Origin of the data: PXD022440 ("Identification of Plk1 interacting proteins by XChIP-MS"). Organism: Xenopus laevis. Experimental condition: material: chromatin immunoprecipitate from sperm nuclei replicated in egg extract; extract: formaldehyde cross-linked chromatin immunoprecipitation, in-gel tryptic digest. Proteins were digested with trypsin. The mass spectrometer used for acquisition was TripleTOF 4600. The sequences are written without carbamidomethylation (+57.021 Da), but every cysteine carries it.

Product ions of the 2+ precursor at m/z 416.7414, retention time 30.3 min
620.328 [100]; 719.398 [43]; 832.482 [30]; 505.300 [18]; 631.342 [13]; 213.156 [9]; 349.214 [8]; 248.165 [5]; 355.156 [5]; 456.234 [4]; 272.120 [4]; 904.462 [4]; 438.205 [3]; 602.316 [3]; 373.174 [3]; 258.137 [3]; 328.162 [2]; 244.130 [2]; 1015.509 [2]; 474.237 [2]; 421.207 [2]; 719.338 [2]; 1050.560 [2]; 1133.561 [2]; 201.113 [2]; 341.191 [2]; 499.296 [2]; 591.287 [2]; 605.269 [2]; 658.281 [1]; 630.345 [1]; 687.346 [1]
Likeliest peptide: IVDGVTTK
Posterior probability: 99%
Alternatives: none found
Mods: none | Theoretical neutral mass: 831.4702 Da | Precursor mass error: -2.3 ppm | Intensity explained: 77% | Backbone bonds with an ion: 5 of 7 | Source protein: Aminomethyltransferase (amt.L, Q0IH11) | Residues: 385-392 | Neutral mass: 831.468 Da | Stretches of unproven order: G4-V5, T7-K8
Interpreted peaks:
213.156 → b2
248.165 → y2
349.214 → y3
373.174 → int(DGVT)
505.300 → y5
602.316 → y6-H2O
620.328 → y6
719.398 → y7
832.482 → precursor